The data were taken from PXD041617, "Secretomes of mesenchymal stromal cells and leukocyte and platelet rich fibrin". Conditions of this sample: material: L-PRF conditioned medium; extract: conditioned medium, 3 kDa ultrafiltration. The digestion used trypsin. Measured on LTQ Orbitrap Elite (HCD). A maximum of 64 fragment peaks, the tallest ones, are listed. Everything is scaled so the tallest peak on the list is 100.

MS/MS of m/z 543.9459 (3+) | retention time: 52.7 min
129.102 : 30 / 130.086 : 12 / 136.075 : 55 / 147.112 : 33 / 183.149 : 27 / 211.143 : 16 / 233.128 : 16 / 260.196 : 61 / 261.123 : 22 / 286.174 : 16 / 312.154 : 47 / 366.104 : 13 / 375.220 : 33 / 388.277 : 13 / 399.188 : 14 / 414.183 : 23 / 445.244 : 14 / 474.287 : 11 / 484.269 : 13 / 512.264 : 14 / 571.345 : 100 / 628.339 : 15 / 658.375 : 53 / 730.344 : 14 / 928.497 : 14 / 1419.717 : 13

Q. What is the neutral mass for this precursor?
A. With 1.00728 as the proton mass, (m/z − 1.00728) × 3 = 1628.816 Da.

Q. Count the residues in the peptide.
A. Number of residues: 15.

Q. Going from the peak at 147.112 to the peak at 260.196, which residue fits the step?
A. Measured gap 113.084 versus residue mass 113.084: a match to leucine or isoleucine (L/I).

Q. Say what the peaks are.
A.
y1-H2O 129.102
y1-NH3 130.086
imm. Y 136.075
y1 147.112
internal-PI-CO 183.149
internal-PI 211.143
a2 233.128
y2 260.196
b2 261.123
y5 2+ 286.174
internal-PVD 312.154
y3 375.220
internal-SPVD 399.188
b4 445.244
y4 474.287
y5 571.345
y6 658.375
b7 730.344

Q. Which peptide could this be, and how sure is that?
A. YPIANGNNQSPVDIK
Confidence: 99%

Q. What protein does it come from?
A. Carbonic anhydrase 1 (CA1, P00915), residues 21 to 35.

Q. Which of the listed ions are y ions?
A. y1, y2, y3, y4, y5 and y6.